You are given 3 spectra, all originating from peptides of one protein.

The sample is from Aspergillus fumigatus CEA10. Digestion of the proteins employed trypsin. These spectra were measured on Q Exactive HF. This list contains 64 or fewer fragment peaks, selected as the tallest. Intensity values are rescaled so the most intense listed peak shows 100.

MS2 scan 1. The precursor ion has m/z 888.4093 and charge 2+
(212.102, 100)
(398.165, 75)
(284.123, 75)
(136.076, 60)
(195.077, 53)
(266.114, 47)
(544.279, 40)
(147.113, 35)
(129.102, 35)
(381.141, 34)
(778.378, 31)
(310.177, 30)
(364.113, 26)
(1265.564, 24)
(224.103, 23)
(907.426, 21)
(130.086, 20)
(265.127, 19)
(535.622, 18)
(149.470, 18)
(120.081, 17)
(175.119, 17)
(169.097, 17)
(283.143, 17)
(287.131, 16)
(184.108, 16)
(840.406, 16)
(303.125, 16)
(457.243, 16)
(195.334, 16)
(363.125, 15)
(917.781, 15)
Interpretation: NPADITQEEYASFYK
Confidence: 99%
Competing matches: none close
Assigned peaks: imm(F) (120.081) | y1-H2O (129.102) | y1-NH3 (130.086) | imm(Y) (136.076) | y1 (147.113) | internal PA (169.097) | a2 (184.108) | b2-NH3 (195.077) | b2 (212.102) | b3-H2O (265.127) | b3-NH3 (266.114) | b3 (283.143) | internal PAD (284.123) | y2 (310.177) | b4-NH3 (381.141) | b4 (398.165) | y3 (457.243) | y4 (544.279) | y6 (778.378) | y7 (907.426) | y10 (1265.564)

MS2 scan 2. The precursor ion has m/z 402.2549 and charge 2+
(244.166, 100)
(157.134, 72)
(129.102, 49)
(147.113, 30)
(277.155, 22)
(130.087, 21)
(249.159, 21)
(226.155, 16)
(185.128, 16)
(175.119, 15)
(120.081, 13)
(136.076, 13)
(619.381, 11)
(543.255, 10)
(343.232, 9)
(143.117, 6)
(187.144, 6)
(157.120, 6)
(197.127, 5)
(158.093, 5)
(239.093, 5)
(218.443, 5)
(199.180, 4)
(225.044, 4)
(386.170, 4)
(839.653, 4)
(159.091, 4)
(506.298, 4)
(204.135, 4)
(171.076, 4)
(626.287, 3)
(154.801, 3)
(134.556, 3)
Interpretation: AILYVPK
Confidence: 99%
Competing matches: none close
Assigned peaks: y1-H2O (129.102) | y1-NH3 (130.087) | imm(Y) (136.076) | y1 (147.113) | a2 (157.134) | b2 (185.128) | internal VP (197.127) | y2-H2O (226.155) | y2 (244.166) | internal LY-CO (249.159) | internal LY (277.155) | y3 (343.232) | y4 (506.298) | y5 (619.381)

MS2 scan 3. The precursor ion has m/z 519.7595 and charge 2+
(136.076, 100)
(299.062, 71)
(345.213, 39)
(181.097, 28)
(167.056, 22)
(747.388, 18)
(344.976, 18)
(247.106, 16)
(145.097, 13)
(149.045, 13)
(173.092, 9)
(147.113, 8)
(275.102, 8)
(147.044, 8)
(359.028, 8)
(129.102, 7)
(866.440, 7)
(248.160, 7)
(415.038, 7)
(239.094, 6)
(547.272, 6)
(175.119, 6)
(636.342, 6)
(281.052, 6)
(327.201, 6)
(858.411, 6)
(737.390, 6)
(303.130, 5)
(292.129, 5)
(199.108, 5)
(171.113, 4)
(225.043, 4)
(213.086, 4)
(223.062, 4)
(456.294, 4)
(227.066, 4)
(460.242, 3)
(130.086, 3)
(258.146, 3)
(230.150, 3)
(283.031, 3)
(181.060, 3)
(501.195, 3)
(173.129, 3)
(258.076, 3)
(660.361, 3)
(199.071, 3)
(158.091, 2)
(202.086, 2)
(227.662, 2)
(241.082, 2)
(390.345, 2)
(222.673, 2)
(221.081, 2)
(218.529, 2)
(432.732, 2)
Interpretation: YQSLSDPTK
Confidence: 99%
Competing matches: none close
Assigned peaks: y1-H2O (129.102) | y1-NH3 (130.086) | imm(Y) (136.076) | y1 (147.113) | y2-H2O (230.150) | y2 (248.160) | b2-NH3 (275.102) | b2 (292.129) | y3-H2O (327.201) | y3 (345.213) | y4 (460.242) | y5 (547.272) | y6 (660.361) | y7 (747.388)

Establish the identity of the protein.
Heat shock protein 90 (hsp90, P40292).

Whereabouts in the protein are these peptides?
YQSLSDPTK (47-55), NPADITQEEYASFYK (277-291), AILYVPK (316-322).

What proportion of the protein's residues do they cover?
Coverage 4% (31/706 residues).